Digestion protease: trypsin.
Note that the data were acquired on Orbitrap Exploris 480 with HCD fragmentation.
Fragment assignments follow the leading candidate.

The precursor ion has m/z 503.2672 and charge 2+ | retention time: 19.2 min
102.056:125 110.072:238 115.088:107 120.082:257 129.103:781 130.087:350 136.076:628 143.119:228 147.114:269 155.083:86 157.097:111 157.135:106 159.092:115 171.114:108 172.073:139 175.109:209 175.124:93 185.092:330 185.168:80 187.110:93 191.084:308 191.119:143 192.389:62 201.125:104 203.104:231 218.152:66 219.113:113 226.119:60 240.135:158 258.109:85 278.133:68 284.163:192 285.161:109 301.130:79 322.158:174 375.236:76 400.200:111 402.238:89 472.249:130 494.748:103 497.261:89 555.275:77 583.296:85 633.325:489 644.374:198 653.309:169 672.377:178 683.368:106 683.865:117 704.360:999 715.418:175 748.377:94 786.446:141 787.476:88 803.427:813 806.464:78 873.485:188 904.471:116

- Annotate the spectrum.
  102.056 [Imm-E] | 175.109 [a2] | 185.092 [b2-H2O] | 203.104 [b2] | 284.163 [b3-H2O] | 375.236 [y3] | 494.748 [precursor-NH3 2+] | 633.325 [y5] | 704.360 [y6] | 803.427 [y7] | 904.471 [y8]

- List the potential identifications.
  TTVAEELSR - 0.99

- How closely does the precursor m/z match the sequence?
  m/z (calc) = 503.2642; error = +6.0 ppm.

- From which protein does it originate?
  Uncharacterized protein (C3Y92_08095, A0A4V0YQR2, Solidesulfovibrio carbinolicus), residues 113 to 121.